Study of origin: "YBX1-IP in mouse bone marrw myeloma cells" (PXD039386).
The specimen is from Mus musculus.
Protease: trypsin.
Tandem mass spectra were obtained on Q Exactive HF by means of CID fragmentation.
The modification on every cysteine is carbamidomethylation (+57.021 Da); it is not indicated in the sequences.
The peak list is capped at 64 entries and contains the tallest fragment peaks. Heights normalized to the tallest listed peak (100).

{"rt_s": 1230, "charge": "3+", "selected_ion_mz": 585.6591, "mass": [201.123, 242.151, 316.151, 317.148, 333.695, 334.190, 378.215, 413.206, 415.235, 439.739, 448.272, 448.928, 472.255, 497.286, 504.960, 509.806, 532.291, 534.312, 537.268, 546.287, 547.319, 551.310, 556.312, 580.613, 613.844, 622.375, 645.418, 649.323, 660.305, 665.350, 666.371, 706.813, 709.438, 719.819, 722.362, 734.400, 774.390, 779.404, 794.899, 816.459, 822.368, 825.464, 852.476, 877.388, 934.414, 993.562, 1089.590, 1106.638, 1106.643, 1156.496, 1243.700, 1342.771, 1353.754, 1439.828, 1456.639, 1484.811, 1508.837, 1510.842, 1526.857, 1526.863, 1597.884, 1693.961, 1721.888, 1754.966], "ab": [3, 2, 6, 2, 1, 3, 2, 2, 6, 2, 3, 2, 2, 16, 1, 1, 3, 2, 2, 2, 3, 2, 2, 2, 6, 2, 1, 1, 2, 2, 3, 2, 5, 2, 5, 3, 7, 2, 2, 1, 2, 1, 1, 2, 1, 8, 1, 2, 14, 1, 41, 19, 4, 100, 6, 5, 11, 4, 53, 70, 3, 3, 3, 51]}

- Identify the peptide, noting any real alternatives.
  1) DISPVHLVVETHRPR - 0.99

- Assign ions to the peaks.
  666.371 y5, 333.695 y5^2, 993.562 y8, 497.286 y8^2, 1106.643 y9, 1243.700 y10, 1342.771 y11, 1439.828 y12, 1526.857 y13, 316.151 b3, 413.206 b4, 649.323 b6, 1089.590 b10, 547.319 y4-H2O, 613.844 y10-NH3^2, 1508.837 y13-H2O, 201.123 a2, 1754.966 precursor, 334.190 int(PVH)

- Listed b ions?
  b3, b4, b6 and b10.

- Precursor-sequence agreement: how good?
  Theoretical m/z = 585.6602, thus error = -1.9 ppm.